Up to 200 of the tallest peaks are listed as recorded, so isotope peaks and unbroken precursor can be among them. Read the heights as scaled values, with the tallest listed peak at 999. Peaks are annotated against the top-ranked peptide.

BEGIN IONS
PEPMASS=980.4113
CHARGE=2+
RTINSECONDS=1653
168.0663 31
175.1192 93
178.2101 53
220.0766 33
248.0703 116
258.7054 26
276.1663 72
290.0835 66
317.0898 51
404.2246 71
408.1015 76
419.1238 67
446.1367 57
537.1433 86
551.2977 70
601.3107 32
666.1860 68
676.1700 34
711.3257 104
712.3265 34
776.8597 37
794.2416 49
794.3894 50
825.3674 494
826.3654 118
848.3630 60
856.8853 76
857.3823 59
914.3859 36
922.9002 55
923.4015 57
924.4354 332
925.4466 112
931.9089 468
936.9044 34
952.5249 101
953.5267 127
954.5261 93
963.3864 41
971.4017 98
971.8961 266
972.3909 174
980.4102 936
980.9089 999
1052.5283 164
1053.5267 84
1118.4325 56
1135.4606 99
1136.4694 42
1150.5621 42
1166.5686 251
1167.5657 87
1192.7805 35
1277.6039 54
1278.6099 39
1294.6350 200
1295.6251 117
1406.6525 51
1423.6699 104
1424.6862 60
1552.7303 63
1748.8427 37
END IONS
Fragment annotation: y1 175.1192 | y2 276.1663 | y3 404.2246 | y4 551.2977 | y5 711.3257 | y6 825.3674 | y7 924.4354 | y8 1052.5283 | y9 1166.5686 | y10 1294.6350 | y11 1423.6699 | y12 1552.7303 | y12++ 776.8597 | y13++ 856.8853 | y14++ 936.9044 | b2 248.0703 | b3 408.1015 | b4 537.1433 | b5 666.1860 | b6 794.2416 | b9 1135.4606 | y10-NH3 1277.6039 | y11-NH3 1406.6525 | y13-NH3++ 848.3630 | b9-NH3 1118.4325 | a2 220.0766 | prec-H2O++ 971.4017 | prec-NH3++ 971.8961 | prec++ 980.4102 | int. C[Carbamidomethyl]EE 419.1238 | y5 isotope 712.3265 | y6 isotope 826.3654 | y13++ isotope 857.3823 | y7 isotope 925.4466 | prec-NH3++ isotope 972.3909 | prec++ isotope 980.9089 | y8 isotope 1053.5267 | b9 isotope 1136.4694 | y9 isotope 1167.5657 | y10-NH3 isotope 1278.6099
Peptide matches: {"SC[Carbamidomethyl]C[Carbamidomethyl]EEQNKVNC[Carbamidomethyl]FQTR": 0.99}
Modified residues: carbamidomethylation on C2, carbamidomethylation on C3 and carbamidomethylation on C11
Elemental formula: C76H122N26O29S3
Monoisotopic mass: 1958.8033 Da
Precursor mass error: +2.4 ppm
Observed mass: 1958.808 Da

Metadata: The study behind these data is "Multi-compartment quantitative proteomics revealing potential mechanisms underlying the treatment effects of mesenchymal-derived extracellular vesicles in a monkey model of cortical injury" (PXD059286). The sample originates from Macaca mulatta. Conditions of this sample: material: depleted plasma; health: cortical injury of primary motor cortex; time: 14 days after injury (before second infusion). Proteolysis: trypsin. Instrument = Orbitrap Fusion Lumos; fragmentation = HCD.